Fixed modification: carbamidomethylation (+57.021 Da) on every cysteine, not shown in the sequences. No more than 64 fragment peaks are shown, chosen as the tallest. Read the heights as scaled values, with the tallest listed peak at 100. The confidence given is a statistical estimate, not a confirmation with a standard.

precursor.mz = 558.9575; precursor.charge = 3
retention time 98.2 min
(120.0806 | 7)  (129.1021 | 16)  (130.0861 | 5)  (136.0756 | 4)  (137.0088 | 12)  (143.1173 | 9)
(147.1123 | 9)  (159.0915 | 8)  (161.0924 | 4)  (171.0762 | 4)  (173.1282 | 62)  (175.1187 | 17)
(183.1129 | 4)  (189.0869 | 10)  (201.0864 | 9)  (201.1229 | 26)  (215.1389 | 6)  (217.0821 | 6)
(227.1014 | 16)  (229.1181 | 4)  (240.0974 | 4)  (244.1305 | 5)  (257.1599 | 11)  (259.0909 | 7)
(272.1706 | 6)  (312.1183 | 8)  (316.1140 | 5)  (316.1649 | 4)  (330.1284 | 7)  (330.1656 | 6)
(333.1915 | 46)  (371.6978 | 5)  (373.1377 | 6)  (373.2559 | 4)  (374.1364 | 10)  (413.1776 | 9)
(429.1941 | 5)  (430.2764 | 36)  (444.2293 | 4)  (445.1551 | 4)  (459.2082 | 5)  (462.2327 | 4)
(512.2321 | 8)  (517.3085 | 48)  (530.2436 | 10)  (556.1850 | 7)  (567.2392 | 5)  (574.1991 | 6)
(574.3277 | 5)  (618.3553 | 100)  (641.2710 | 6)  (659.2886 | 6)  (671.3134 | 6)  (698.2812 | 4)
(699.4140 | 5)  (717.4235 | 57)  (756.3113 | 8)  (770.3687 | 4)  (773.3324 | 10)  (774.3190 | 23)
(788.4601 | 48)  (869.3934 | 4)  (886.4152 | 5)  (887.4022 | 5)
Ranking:
#1 TVEEAEN[Deamidated]IAVTSGVVR [high, 95%]
Formula: C70H119N19O28; Error: +2.1 ppm; Matched intensity: 69%; Bonds covered: 13 of 15; Precursor neutral mass: 1673.851 Da; Stretches of unproven order: T1-V2
Matched peaks:
int. TS-CO	161.0924
int. TS-H2O	171.0762
a2	173.1282
y1	175.1187
b2-H2O	183.1129
int. TS	189.0869
int. EA	201.0864
b2	201.1229
int. VE	229.1181
int. SGV	244.1305
y2-NH3	257.1599
int. EE	259.0909
int. EEA-H2O	312.1183
int. AEN[Deamidated]	316.1140
int. EEA	330.1284
b3	330.1656
y3	373.2559
int. VEEA	429.1941
y4	430.2764
int. EAEN[Deamidated]	445.1551
b4	459.2082
b5-H2O	512.2321
y5	517.3085
b5	530.2436
y6	618.3553
b6-H2O	641.2710
b6	659.2886
y7-H2O	699.4140
y7	717.4235
b7	774.3190
y8	788.4601
b8-H2O	869.3934
b8	887.4022

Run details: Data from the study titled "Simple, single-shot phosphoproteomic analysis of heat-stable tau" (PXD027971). The study's record names Macaca mulatta and Rattus norvegicus. The study develops an antibody-free, single-shot LC-MS/MS method to profile phosphorylation across the whole heat-stable tau protein, first in young versus aged rat frontal cortex and then in rhesus macaque prefrontal cortex. Macaques of different ages, young (<18 years) and aged (>18 years), including an aged animal with known low tau phosphorylation, were analysed. Each sample was run as total lysate and after TiO2 phosphopeptide enrichment, using either DTT or TCEP reduction. Recorded for this sample: material: dorsolateral prefrontal cortex; time: 15.5 years of age; age group: young; extract: heat-stable fraction, total lysate (unenriched). Enzyme: trypsin. Acquisition was done on Q Exactive.